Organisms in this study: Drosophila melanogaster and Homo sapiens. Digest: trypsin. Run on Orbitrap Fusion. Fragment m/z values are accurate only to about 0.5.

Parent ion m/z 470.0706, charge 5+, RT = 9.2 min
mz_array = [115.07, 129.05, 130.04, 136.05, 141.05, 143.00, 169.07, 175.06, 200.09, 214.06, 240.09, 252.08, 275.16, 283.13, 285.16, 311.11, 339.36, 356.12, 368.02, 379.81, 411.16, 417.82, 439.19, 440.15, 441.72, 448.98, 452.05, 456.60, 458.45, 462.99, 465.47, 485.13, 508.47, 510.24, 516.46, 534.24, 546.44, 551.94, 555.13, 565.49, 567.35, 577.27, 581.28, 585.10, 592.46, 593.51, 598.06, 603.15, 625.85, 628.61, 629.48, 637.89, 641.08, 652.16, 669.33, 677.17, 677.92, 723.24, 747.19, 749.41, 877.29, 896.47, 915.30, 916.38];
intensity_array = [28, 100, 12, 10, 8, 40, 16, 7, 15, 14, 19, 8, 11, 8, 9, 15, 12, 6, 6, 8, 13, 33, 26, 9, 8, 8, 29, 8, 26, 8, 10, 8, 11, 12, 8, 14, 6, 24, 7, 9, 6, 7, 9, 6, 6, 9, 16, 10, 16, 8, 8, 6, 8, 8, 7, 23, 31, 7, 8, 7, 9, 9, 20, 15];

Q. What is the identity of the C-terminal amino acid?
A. Lysine, K.

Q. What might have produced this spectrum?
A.
- AAAAAAKPAAAKPAAAKPAAASKDAGK (confidence 99%)

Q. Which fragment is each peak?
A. a2 at 115.07; y1-18 at 129.05; b2 at 143.00; b3 at 214.06; y3 at 275.16; b4 at 285.16; b5 at 356.12; y15^3 at 452.05; y10^2 at 458.45; b19^3 at 534.24; b7 at 555.13; b14^2 at 581.28; y13^2 at 593.51; y20^3 at 598.06; b8 or b16^2 at 652.16; y15^2 at 677.17; b9 at 723.24; y8 at 747.19; y20^2 at 896.47; y10 or b22^2 at 915.30

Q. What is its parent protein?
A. Large ribosomal subunit protein eL22 (RpL22, P50887, Drosophila melanogaster), residues 65 to 91.